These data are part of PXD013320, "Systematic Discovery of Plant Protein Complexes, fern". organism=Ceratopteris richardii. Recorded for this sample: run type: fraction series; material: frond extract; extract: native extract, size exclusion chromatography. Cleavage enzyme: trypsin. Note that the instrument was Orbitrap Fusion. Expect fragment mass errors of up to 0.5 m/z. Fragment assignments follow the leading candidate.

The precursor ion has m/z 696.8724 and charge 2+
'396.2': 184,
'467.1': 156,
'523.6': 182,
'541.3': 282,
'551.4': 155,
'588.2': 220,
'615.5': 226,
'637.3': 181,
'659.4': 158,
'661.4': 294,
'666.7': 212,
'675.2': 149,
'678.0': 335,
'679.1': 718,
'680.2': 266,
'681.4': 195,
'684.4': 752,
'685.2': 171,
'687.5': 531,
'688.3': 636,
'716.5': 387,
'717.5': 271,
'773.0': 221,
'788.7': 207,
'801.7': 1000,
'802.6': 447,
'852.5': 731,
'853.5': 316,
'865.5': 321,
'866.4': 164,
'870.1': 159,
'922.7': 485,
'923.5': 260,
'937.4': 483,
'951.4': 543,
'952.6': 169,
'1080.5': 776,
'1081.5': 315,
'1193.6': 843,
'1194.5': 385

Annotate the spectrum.
y5 = 551.4; y8 +GDE = 852.5; y9 +V = 951.4; y10 +E = 1080.5; y11 +I = 1193.6; y12++ +K = 661.4; b5 = 541.3; y11-H2O++ = 588.2; parent-H2O++ = 688.3; y8 isotope = 853.5; y9 isotope = 952.6; y10 isotope = 1081.5; y11 isotope = 1194.5

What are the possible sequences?
AKIEVGDEIGSFK (99%)

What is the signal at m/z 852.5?
The signal at m/z 852.5 is annotated y8: the last 8 residues (GDEIGSFK), charge 1+.

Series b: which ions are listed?
b5.